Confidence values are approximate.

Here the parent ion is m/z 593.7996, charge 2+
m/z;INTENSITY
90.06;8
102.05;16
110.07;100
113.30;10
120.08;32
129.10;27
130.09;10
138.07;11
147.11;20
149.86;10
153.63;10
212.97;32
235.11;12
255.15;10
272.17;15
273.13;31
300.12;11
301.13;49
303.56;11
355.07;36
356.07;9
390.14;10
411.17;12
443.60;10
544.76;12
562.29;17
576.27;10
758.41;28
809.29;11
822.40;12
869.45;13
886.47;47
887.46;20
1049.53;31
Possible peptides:
  HYQTGQSLPR: 90%
Modified residues: none | Chemical formula: C51H79N17O16 | Calculated mass: 1185.5891 Da | Mass error: -3.7 ppm | Matched intensity: 48% | Backbone bonds with an ion: 4 of 9 | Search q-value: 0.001 | Neutral mass: 1185.585 Da | Residues whose order the peaks leave open: T4-L8, P9-R10
Peak assignments: Imm-H 110.07 | y2-NH3 255.15 | y2 272.17 | a2 273.13 | b2 301.13 | b3-H2O 411.17 | y7 758.41 | y8-NH3 869.45 | y8 886.47 | y9 1049.53

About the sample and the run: Source species: Bos taurus. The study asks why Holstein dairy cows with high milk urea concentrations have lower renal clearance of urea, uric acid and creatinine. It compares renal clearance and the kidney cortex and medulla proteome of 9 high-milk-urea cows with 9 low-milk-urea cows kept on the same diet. Sample details: strain: German Holstein; material: kidney cortex and medulla; medium: total mixed ration, 15% crude protein. Digest: trypsin. Measurements were performed with Q Exactive HF as the instrument.